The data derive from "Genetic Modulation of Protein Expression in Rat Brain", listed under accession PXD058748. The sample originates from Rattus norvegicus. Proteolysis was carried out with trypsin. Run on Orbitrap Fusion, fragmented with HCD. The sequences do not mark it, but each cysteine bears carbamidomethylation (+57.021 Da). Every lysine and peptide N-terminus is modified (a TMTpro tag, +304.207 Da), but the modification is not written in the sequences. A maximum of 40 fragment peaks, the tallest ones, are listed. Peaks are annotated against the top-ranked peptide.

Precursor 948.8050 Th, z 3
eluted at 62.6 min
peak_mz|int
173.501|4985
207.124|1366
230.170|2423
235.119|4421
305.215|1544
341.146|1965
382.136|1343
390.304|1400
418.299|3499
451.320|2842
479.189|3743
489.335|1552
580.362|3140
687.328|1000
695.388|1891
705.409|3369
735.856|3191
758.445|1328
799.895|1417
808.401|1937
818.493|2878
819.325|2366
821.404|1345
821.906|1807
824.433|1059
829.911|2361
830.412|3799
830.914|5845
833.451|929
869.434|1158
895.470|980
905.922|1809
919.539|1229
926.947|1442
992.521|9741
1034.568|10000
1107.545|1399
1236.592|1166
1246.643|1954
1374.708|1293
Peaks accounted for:
451.320  y1+
580.362  y2+
695.388  y3+
824.433  y4+
895.470  y5+
992.521  y6+
1107.545  y7+
1236.592  y8+
687.328  y9++
735.856  y10++
905.922  y13++
418.299  b1+
489.335  b2+
705.409  b4+
818.493  b5+
919.539  b6+
1034.568  b7+
1246.643  b9+
1374.708  b10+
869.434  b13++
926.947  b14++
390.304  a1+
207.124  internal PH-CO
235.119  internal PH
341.146  internal PDQ
382.136  internal HED
479.189  internal PHED
305.215  whole tag
Likeliest peptide: LASELTDPDQPHEDPAEDEK [near certain]
Modifications: only the fixed ones | Elemental formula: C109[13C]14H192N26[15N]4O46 | Theoretical neutral mass: 2843.3958 Da | Precursor error: -0.9 ppm | Explained intensity: 70% | Bonds covered: 17 of 19 | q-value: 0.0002 | Protein match: Sodium-dependent phosphate transporter 2 (Slc20a2, Q63488) | Position in protein: 457-476 | Taxon: Rattus norvegicus | Measured neutral mass: 2843.393 Da | Residues the ladder does not order: S3-E4, P8-D9